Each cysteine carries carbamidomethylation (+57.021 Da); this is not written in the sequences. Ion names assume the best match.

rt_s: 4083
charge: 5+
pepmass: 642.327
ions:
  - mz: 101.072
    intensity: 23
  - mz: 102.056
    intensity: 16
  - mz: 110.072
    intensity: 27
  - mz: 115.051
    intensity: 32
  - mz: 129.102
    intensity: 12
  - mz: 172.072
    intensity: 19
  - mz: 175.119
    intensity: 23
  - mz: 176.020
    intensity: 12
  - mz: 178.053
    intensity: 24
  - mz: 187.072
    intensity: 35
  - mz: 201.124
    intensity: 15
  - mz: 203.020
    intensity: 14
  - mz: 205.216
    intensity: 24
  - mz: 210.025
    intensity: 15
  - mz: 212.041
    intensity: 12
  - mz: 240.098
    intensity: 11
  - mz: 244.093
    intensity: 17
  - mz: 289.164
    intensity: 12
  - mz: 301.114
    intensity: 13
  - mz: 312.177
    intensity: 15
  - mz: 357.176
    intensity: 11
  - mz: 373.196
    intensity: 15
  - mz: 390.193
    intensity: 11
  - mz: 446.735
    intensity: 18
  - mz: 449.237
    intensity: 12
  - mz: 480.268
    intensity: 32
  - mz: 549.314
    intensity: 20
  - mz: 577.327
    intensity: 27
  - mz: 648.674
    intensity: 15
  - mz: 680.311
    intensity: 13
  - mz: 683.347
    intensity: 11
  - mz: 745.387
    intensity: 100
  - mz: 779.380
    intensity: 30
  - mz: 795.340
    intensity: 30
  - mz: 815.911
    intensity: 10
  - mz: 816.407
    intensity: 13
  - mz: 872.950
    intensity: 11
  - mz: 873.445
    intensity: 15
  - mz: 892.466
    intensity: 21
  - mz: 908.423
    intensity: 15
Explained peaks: {"y1 +R": 175.119, "y2 +H": 312.177, "y3 +H": 449.237, "y6 +PAQ": 745.387, "y6²⁺": 373.196, "y7 +Q": 873.445, "y11²⁺": 683.347, "y13²⁺ +HQ": 815.911, "y16³⁺ +SIL": 648.674, "b2 +GG": 115.051, "b3 +G": 172.072, "b4 +E": 301.114, "b10": 795.340, "b11 +I": 908.423, "GE internal": 187.072, "LS internal": 201.124, "QD internal": 244.093, "IQD internal": 357.176, "imm Q": 101.072, "imm E": 102.056, "imm H": 110.072, "y13²⁺ 13C": 816.407}
Putative peptide: GGGEGGSHGVIQDLSILHQHVQQQPAQHHR [probable, 90%]
Theoretical neutral mass: 3206.5830 Da | Intensity explained: 60% | Bond coverage: 13 of 29 | Source protein: Zinc finger protein 281 (ZNF281, Q9Y2X9) | Residues: 164-193

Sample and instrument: Organism: Homo sapiens. Recorded for this sample: strain: U2OS; material: cells; method: Q Exactive HF. Precursor fragmentation: HCD.